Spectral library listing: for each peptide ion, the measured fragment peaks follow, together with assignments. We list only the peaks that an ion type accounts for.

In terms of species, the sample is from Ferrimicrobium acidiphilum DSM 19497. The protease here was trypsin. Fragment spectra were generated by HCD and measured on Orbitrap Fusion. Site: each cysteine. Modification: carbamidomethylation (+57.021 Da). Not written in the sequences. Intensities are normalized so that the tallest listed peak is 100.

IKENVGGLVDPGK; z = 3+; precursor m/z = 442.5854
129.102 = 11 <y1-H2O>,
130.086 = 1 <y1-NH3>,
143.118 = 5 <internal GL-CO>,
147.113 = 5 <y1>,
155.081 = 1 <internal PG>,
171.113 = 2 <internal GL>,
185.165 = 2 <internal LV-CO>,
186.124 = 2 <y2-H2O>,
187.107 = 2 <y2-NH3>,
204.134 = 8 <y2>,
213.160 = 1 <internal LV>,
214.118 = 2 <internal NV>,
215.103 = 3 <internal VD>,
226.082 = 1 <internal EN-H2O>,
228.134 = 3 <internal GGL>,
242.187 = 3 <b2>,
244.093 = 2 <internal EN>,
258.145 = 2 <y5++>,
283.177 = 3 <y3-H2O>,
284.162 = 1 <y3-NH3>,
301.187 = 100 <y3>,
314.687 = 2 <y6++>,
325.151 = 1 <internal ENV-H2O>,
328.189 = 1 <internal LVD>,
343.162 = 3 <internal ENV>,
371.228 = 1 <b3>,
398.204 = 2 <y4-H2O>,
400.183 = 4 <internal ENVG>,
416.215 = 18 <y4>,
468.246 = 3 <b4-NH3>,
471.257 = 2 <internal KENV>,
485.272 = 7 <b4>,
497.273 = 1 <y5-H2O>,
515.283 = 30 <y5>,
556.348 = 1 <a5>,
567.312 = 1 <b5-NH3>,
584.341 = 3 <b5>,
606.834 = 5 <y12++>,
628.367 = 5 <y6>,
641.363 = 2 <b6>,
670.388 = 2 <a7>,
680.375 = 2 <b7-H2O>,
681.359 = 4 <b7-NH3>,
685.389 = 17 <y7>,
698.384 = 19 <b7>,
742.410 = 19 <y8>,
783.472 = 2 <a8>,
794.446 = 2 <b8-NH3>,
811.468 = 11 <b8>
Conf.: 0.99

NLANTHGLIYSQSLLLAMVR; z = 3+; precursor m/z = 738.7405
175.119 = 7 <y1>,
200.139 = 31 <a2>,
203.085 = 5 <internal AM>,
216.099 = 5 <internal NT>,
228.135 = 12 <b2>,
274.186 = 8 <y2>,
405.230 = 18 <y3>,
459.235 = 6 <y4-NH3>,
476.267 = 60 <y4>,
549.292 = 9 <b10++>,
589.352 = 100 <y5>,
592.816 = 7 <b11++>,
656.843 = 8 <b12++>,
691.348 = 50 <b13-H2O++>,
700.358 = 35 <b13++>,
702.437 = 96 <y6>,
747.890 = 19 <b14-H2O++>,
813.446 = 7 <b15++>,
815.520 = 51 <y7>,
821.431 = 30 <b8>,
902.553 = 81 <y8>,
934.513 = 83 <b9>,
985.044 = 13 <y18-H2O++>,
994.043 = 23 <y18++>,
1030.607 = 19 <y9>,
1097.578 = 40 <b10>,
1100.620 = 9 <y10-NH3>,
1117.643 = 22 <y10>,
1166.604 = 13 <b11-H2O>,
1184.620 = 21 <b11>,
1280.708 = 16 <y11>,
1381.684 = 14 <b13-H2O>,
1399.706 = 14 <b13>,
1512.787 = 10 <b14>
Conf.: 0.99